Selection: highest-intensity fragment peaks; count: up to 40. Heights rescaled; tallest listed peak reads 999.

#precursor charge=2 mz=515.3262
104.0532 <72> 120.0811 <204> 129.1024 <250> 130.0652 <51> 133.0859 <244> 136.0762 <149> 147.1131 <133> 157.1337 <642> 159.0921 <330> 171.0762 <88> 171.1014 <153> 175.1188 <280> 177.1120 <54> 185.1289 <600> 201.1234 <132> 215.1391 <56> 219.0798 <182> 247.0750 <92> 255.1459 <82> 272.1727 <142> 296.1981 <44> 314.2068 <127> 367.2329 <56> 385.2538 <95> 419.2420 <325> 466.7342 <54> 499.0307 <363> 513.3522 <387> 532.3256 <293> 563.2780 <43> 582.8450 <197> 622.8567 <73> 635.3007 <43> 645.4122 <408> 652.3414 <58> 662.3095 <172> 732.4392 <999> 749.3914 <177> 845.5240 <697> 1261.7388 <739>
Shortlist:
1. ALLSLLFPR: secure, 99%
Modifications: none | Elemental formula: C50H84N12O11 | Calculated mass: 1028.6383 Da | Share of listed intensity explained: 54% | Bond coverage: 7 of 8 | Stretches of unproven order: A1-L2
Interpreted peaks: 175.1188 = y1, 272.1727 = y2, 419.2420 = y3, 532.3256 = y4, 645.4122 = y5, 732.4392 = y6, 845.5240 = y7, 185.1289 = b2, 255.1459 = y2-NH3, 367.2329 = b4-H2O, 157.1337 = a2, 201.1234 = int. LS, 296.1981 = int. LLS-H2O, 314.2068 = int. LLS, 120.0811 = immonium F

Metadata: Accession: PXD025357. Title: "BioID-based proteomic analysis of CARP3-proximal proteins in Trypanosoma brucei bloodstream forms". The biological material was derived from Trypanosoma brucei. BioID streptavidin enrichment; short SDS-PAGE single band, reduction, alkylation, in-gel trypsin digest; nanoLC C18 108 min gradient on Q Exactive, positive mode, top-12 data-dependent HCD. Experimental condition: material: cells; time: bloodstream form. Digested with trypsin. Spectra from Q Exactive. Charge deconvolution was applied to those fragments whose charge was readable.